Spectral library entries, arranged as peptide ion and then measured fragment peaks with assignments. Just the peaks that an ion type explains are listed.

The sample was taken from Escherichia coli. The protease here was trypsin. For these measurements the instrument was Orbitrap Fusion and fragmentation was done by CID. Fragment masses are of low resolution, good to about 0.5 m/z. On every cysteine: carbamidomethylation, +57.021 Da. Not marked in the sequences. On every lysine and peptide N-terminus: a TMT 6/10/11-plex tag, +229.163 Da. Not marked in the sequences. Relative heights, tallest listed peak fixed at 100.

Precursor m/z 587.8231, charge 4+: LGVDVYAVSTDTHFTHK
376.3	9	y1
400.2	5	b2
524.0	14	b8^2
608.3	13	y8^2
614.3	10	y3 or b4
652.1	100	y9^2
701.6	64	y10^2
713.3	37	b5
714.4	12	b5 isotope
737.2	48	y11^2
794.5	11	b13^2
876.5	11	b6
877.5	7	b6 isotope
947.5	19	b7
948.4	9	b7 isotope
Conf.: 99%

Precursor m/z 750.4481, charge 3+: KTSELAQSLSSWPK
376.3	17	y1
473.3	100	y2
474.3	30	y2 isotope
509.6	8	b5^2
609.1	38	b7^2
643.6	20	b8-H2O^2
652.3	17	b8^2
659.3	16	y3
700.2	53	b9-H2O^2
708.8	15	b9^2
737.8	9	y11^2
786.8	27	b11-H2O^2
795.9	15	b11^2
833.4	31	y5
834.4	18	y5 isotope
888.9	19	b12^2
946.6	7	y6
1033.5	5	y7
Conf.: 99%